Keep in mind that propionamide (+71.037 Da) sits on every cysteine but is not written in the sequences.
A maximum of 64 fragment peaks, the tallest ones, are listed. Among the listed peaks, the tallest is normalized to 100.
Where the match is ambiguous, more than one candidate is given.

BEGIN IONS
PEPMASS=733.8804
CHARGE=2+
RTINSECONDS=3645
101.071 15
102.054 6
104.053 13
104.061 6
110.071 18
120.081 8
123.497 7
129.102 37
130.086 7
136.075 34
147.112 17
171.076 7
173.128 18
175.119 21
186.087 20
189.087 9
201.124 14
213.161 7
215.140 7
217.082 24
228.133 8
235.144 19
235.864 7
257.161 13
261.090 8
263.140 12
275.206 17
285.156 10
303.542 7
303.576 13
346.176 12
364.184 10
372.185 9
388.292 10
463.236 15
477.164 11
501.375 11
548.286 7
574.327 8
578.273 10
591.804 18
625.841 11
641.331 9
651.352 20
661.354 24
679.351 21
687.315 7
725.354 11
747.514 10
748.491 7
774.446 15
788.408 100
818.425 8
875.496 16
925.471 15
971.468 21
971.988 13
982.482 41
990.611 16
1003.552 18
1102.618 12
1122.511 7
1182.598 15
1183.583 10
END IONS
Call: TDMENEFVIIKK, 0.99
Mods: none
Elemental formula: C65H107N15O21S
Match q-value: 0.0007
Measured neutral mass: 1465.746 Da
Fragment annotation:
102.054 → imm. E
104.053 → imm. M
120.081 → imm. F
129.102 → y(1)-H2O
130.086 → y(1)-NH3
147.112 → y(1)
189.087 → a(2)
217.082 → b(2)
275.206 → y(2)
388.292 → y(3)
477.164 → b(4)
501.375 → y(4)
625.841 → y(10)^2
747.514 → y(6)
1102.618 → y(9)-NH3

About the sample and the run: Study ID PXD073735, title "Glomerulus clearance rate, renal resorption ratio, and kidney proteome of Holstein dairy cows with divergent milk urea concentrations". Organism: Bos taurus. The proteins had been digested by trypsin. The peptides were measured on Q Exactive HF.